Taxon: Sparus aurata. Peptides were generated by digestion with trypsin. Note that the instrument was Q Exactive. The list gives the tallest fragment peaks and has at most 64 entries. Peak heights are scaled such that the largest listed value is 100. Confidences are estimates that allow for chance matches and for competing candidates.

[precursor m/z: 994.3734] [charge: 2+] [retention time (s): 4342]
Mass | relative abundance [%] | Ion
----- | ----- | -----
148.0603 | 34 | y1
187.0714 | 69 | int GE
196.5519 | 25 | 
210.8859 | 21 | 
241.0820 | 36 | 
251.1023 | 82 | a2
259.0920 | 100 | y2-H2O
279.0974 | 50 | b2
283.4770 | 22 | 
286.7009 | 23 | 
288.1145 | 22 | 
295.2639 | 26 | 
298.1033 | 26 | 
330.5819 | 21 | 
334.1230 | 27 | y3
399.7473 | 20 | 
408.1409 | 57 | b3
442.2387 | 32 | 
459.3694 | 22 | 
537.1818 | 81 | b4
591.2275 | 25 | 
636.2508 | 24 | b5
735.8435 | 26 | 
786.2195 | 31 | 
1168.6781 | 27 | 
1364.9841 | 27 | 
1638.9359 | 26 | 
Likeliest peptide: DYEEVGTDSVGEEDEGEE - 90%
Modifications: none; Monoisotopic mass: 1986.7338 Da; Precursor mass error: -0.8 ppm; Share of listed intensity explained: 53%; Bond coverage: 6 of 17; Protein's organism: Sparus aurata; Termini: one end was not made by the enzyme; Stretches of unproven order: D1-Y2, G6-E15, G16-E17